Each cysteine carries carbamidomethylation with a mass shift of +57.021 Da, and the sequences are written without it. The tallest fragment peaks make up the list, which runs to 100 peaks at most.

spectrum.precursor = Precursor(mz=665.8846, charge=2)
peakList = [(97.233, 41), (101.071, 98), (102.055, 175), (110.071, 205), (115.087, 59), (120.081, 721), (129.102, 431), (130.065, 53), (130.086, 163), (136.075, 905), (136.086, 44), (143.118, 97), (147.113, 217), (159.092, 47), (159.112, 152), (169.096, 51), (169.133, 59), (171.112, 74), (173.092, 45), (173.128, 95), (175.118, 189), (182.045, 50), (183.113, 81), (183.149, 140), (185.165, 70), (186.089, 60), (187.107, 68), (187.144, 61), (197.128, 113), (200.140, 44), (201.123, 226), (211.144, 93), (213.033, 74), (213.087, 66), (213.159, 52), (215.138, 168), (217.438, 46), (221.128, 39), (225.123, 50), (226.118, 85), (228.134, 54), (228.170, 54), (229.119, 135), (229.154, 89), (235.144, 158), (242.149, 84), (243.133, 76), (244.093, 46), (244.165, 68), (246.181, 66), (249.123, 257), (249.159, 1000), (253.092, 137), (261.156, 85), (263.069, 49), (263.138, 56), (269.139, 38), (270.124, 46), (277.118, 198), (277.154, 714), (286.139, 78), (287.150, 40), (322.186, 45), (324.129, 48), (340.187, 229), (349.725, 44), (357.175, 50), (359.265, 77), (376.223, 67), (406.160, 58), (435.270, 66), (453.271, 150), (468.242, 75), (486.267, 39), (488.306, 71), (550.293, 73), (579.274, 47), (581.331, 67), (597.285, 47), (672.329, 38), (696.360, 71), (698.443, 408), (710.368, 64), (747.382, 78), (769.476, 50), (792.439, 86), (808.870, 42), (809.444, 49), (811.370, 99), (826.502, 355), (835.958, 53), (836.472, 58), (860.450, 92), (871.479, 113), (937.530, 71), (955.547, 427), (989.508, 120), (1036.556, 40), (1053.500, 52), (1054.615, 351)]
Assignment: LYVEGAPLEIVK, firm
PTMs: none
Calculated mass: 1329.7544 Da
Precursor error: +0.2 ppm
Precursor neutral mass: 1329.755 Da
Order not fixed by the main ion series: L1-Y2, P7-L8
Assigned peaks: {"y1": 147.113, "y2": 246.181, "y3": 359.265, "y4": 488.306, "y6": 698.443, "y6²⁺": 349.725, "y7": 769.476, "y8": 826.502, "y9": 955.547, "y10": 1054.615, "b2": 277.154, "b3": 376.223, "y1-H2O": 129.102, "y1-NH3": 130.086, "y2-H2O": 228.170, "y2-NH3": 229.154, "y9-H2O": 937.530, "a2": 249.159, "internal GAP": 226.118, "internal VEG": 286.139, "internal PLE": 340.187, "internal VEGA": 357.175, "internal PLEI": 453.271, "imm(E)": 102.055, "imm(Y)": 136.075}

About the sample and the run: Derived from Danio rerio. Conditions of this sample: material: whole brain homogenate. The digest was prepared with trypsin. The data come from Q Exactive.